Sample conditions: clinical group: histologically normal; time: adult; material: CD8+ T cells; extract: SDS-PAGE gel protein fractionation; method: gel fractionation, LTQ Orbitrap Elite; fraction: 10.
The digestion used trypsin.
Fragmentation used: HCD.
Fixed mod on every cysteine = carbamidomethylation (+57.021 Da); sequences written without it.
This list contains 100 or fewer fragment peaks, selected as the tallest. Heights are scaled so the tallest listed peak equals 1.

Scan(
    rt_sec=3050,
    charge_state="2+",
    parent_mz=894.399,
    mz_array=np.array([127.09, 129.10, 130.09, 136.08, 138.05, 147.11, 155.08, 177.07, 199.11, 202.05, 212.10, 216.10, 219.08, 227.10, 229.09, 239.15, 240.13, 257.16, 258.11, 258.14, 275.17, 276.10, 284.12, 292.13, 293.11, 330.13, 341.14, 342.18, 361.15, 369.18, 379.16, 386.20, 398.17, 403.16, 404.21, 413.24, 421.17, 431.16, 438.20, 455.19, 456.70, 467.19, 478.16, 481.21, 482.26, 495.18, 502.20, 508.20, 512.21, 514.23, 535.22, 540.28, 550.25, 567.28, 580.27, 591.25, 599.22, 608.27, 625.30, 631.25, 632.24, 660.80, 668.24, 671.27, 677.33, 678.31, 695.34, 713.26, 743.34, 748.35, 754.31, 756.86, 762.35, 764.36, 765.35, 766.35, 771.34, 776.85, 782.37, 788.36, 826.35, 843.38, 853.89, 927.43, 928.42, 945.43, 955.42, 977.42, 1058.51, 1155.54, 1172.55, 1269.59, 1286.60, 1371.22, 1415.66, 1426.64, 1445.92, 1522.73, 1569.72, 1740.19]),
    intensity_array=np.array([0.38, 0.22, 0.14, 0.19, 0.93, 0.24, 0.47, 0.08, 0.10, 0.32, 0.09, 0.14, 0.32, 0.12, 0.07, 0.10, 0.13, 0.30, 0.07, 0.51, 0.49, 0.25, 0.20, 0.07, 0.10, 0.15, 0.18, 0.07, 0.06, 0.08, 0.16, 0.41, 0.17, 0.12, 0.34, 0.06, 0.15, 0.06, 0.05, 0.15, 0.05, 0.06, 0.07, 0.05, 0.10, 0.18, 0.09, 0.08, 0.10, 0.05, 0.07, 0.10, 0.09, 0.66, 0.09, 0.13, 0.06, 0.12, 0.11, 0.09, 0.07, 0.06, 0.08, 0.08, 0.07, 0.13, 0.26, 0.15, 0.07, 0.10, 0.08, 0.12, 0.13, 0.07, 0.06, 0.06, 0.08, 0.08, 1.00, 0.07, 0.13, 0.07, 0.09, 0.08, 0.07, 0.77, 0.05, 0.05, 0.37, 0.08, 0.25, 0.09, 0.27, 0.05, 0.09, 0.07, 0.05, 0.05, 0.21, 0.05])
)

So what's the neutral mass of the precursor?
By the relation M = (m/z − 1.00728) × 2, M is 1786.783 Da.

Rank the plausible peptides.
AM(+15.99)GPENNLYSQYEQK 0.99

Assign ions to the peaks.
147.11: y1+, 275.17: y2+, 404.21: y3+, 567.28: y4+, 695.34: y5+, 782.37: y6+, 945.43: y7+, 1058.51: y8+, 1172.55: y9+, 1286.60: y10+, 756.86: y12++, 1569.72: y13+, 219.08: b2+, 276.10: b3+, 502.20: b5+, 843.38: b8+, 129.10: y1-H2O+, 130.09: y1-NH3+, 257.16: y2-H2O+, 258.14: y2-NH3+, 386.20: y3-H2O+, 550.25: y4-NH3+, 677.33: y5-H2O+, 678.31: y5-NH3+, 764.36: y6-H2O+, 765.35: y6-NH3+, 927.43: y7-H2O+, 1155.54: y9-NH3+, 1269.59: y10-NH3+, 748.35: y12-NH3++, 776.85: y13-NH3++, 155.08: b2-CH4SO+, 212.10: b3-CH4SO+, 599.22: b6-NH3+, 713.26: b7-NH3+, 826.35: b8-NH3+, 199.11: int PE-CO, 216.10: int SQ, 227.10: int PE, 229.09: int NN, 258.11: int EQ, 284.12: int GPE, 292.13: int QY, 293.11: int YE, 341.14: int PEN, 342.18: int NNL, 361.15: int YSQ-H2O, 379.16: int YSQ, 398.17: int GPEN, 403.16: int QYE-H2O, 421.17: int QYE, 431.16: int M(+15.99)GPE, 455.19: int PENN, 508.20: int SQYE, 136.08: Y immonium

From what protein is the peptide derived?
Interferon-induced GTP-binding protein Mx2 (MX2, P20592), residues 82 to 96.